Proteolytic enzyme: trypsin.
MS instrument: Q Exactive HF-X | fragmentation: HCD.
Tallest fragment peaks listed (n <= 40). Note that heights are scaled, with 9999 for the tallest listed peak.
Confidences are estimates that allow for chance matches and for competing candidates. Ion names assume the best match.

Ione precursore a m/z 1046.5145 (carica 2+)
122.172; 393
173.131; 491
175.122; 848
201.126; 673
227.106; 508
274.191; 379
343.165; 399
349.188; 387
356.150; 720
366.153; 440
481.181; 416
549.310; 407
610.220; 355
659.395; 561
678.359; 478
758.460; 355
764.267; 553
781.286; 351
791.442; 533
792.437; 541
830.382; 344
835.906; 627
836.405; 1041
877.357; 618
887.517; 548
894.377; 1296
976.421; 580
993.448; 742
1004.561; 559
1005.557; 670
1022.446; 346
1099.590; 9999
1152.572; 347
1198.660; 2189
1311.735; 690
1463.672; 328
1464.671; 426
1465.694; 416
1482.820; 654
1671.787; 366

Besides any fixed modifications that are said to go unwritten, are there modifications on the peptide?
Yes, it has oxidation on M3.

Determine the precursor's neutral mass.
2091.014 Da, the result of (m/z minus 1.00728) times 2.

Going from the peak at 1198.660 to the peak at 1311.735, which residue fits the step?
The distance between the peaks is 113.075, which fits the residue mass of leucine or isoleucine (L/I), 113.084.

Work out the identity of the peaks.
175.122 is y1 +R, 274.191 is y2 +V, 659.395 is y6, 758.460 is y7 +V, 1099.590 is y10 +PDE, 1198.660 is y11 +V, 1311.735 is y12 +L, 1482.820 is y14 +GN, 366.153 is b3 +AFM[Oxidation], 481.181 is b4 +D, 610.220 is b5 +E, 781.286 is b7 +GN, 894.377 is b8 +L, 993.448 is b9 +V, 764.267 is b7-NH3, 830.382 is b8-CH4SO, 877.357 is b8-NH3, 976.421 is b9-NH3, 173.131 is VT-CO internal, 201.126 is VT internal

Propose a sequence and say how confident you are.
AFM[Oxidation]DEGNLVPDEVTNGIVR
Reliability: 90%

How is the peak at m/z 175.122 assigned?
Peak m/z 175.122 -> y1: the last residue (R), charge 1+.

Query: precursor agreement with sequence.
That is an error of +9.6 ppm, since the calculated m/z is 1046.5044.